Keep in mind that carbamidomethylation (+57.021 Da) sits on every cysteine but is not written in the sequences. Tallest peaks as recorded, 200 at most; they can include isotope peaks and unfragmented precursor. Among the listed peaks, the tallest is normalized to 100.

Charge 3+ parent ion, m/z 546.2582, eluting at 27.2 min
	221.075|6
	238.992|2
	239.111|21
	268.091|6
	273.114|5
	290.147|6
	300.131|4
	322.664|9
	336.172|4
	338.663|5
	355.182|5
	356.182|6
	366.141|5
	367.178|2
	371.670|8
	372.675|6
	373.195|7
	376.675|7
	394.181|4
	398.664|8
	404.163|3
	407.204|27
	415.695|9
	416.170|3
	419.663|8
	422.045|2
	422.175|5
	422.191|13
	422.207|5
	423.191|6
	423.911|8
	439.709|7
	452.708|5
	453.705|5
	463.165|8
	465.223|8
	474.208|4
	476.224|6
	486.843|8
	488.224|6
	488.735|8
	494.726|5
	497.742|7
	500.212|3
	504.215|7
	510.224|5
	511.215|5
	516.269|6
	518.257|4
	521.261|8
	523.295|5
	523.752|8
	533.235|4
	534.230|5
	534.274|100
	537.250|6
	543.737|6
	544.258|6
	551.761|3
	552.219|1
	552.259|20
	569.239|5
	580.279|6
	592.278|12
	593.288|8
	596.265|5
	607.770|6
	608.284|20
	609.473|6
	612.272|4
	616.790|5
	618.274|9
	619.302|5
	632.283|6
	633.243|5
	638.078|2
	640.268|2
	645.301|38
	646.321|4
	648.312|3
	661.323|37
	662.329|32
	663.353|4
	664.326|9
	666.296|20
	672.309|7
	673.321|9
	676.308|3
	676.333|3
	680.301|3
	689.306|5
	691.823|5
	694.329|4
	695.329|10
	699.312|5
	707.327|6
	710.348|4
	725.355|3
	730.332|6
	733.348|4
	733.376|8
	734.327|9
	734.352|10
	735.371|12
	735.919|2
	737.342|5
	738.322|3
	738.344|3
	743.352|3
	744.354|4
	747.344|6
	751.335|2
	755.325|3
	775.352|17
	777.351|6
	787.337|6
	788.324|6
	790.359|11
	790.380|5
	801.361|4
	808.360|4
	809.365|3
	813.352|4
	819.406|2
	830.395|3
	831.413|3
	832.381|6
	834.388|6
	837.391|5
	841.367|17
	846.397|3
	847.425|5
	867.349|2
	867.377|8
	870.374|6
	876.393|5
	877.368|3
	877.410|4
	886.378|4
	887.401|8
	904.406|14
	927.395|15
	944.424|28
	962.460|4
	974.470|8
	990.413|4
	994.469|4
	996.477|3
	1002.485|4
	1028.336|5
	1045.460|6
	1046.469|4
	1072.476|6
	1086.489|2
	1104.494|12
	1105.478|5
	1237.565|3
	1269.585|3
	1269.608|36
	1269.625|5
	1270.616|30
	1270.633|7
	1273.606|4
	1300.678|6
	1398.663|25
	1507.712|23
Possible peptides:
  THPAWT(-18.01)GGNAQLMDR (prob. 90%)
PTMs: dehydration on T6
Theoretical neutral mass: 1635.7576 Da
Precursor mass error: -3.0 ppm
Organism: Caulobacter vibrioides
Measured neutral mass: 1635.753 Da
Residues whose order the peaks leave open: T1-H2, L12-M13, D14-R15
Assigned peaks: 534.274 y4; 645.301 y5-NH3; 944.424 y9-NH3; 407.204 b4; 1398.663 y13; 239.111 b2; 552.259 b11^2+; 904.406 b9; 790.359 b8; 322.664 y5-H2O^2+; 415.695 y7-NH3^2+; 733.376 y6; 887.401 y8-NH3; 593.288 b5; 543.737 b11-NH3^2+; 290.147 y2; 516.269 y4-H2O; 488.224 b10^2+; 338.663 b6^2+; 452.708 b9^2+; 847.425 y7; 336.172 b3; 733.348 b7; 300.131 internal GGNA; 404.163 y3-NH3; 676.333 b6; 830.395 y7-NH3; 1086.489 b11-NH3; 367.178 b7^2+

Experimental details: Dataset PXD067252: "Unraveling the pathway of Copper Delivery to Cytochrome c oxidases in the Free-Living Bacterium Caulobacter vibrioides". Sampled organism(s): Caulobacter vibrioides NA1000. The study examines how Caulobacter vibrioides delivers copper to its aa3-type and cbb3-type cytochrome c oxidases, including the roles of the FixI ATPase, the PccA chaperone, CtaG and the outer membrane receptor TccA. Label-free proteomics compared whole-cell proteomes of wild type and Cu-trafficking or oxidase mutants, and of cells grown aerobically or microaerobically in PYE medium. Recorded for this sample: strain: NA1000; material: whole cells. The sample was digested using trypsin. Spectra from timsTOF Pro.